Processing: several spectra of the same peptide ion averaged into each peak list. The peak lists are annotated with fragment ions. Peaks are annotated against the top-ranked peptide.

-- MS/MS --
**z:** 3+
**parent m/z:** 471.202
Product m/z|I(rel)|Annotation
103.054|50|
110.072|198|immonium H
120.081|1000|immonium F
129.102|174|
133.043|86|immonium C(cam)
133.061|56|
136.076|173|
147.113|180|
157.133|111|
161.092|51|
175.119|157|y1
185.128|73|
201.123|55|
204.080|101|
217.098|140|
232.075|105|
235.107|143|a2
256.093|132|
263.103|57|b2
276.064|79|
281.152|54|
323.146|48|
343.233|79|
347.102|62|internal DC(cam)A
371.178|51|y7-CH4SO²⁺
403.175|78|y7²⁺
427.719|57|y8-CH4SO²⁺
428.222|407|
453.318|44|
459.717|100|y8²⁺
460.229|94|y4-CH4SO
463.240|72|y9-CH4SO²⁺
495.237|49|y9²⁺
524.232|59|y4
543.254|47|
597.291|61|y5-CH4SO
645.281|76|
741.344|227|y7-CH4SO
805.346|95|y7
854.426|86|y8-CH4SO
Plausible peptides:
#1 FDC(cam)ALGSHAM(ox)MR: weak
#2 FDC(cam)ALGSHAMM(ox)R: weak
The site of the modification is ambiguous.
Source protein: Putative acyl-CoA dehydrogenase AidB (aidB, P33224)
Position in protein: 300-311
Organism: Escherichia coli

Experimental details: Derived from Escherichia coli. Dissociation method: HCD.